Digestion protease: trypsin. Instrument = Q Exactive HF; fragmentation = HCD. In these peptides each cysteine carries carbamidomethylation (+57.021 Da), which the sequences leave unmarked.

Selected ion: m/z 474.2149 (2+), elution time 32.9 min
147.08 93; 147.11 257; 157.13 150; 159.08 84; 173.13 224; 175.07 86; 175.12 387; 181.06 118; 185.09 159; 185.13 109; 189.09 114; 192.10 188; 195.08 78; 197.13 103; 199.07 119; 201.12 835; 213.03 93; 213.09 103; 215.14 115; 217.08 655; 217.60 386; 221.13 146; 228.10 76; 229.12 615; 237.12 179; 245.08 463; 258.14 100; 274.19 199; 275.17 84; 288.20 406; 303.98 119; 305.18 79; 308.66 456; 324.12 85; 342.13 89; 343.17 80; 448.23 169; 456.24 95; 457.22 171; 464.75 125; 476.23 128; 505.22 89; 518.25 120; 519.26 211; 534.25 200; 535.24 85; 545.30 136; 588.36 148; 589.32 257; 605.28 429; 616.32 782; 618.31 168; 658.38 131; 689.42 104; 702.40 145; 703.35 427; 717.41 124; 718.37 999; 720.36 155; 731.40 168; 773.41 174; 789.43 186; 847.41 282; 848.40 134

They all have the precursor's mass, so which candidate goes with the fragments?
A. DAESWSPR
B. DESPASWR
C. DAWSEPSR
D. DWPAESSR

DESPASWR (B).

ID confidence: confident
Assigned peaks: 616.32 [y5], 217.08 [a2], 245.08 [b2], 308.66 [y5(2+)], 703.35 [y6], 175.12 [y1], 519.26 [y4], 448.23 [y3], 343.17 [y6-18(2+)]